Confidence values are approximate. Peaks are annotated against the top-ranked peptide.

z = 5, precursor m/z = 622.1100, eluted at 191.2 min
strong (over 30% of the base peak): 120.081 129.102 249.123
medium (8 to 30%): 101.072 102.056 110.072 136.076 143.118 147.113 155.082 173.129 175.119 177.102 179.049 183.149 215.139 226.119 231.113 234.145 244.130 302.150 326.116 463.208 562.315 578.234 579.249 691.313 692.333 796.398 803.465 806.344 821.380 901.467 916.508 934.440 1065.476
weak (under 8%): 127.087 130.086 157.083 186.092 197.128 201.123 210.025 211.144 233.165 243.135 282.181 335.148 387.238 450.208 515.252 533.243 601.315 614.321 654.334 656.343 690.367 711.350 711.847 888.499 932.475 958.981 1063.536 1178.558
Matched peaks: 175.119 [y1 +R]; 335.148 [y2 +C(+57.02)]; 463.208 [y3 +Q]; 578.234 [y4 +D]; 691.313 [y5 +L]; 806.344 [y6 +D]; 1065.476 [y8 +MK]; 533.243 [y8^2]; 1178.558 [y9 +I]; 711.350 [y11^2 +DK]; 796.398 [y13^2 +AV]; 901.467 [y15^2 +PL]; 601.315 [y15^3]; 958.981 [y16^2 +D]; 102.056 [a1]; 249.123 [a2]; 282.181 [internal PLA]; 302.150 [internal FPG]; 101.072 [immonium Q]; 120.081 [immonium F]; 711.847 [y11^2+i]
Putative peptide: EFPGFLENQKDPLAVDKIMKDLDQC(+57.02)R
How sure: almost certain, 99%
Mods: carbamidomethylation on C25
Molecular formula: C136H216N36O43S2
Precursor mass error: -4.1 ppm
Matched intensity: 40%
Bond coverage: 12 of 25
Source protein: Protein S100-A10 (S100A10, P60903)
Taxon: Homo sapiens
Stretches of unproven order: E1-K10, P12-L13, A14-V15, D16-K17, M19-K20

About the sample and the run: Sample species: Homo sapiens. Experimental condition: material: peripheral blood mononuclear cells; treatment: inflammatory stimulation; extract: nuclear proteins; method: Q Exactive LC-MS/MS. Digestion: trypsin. Peptides were fragmented with HCD.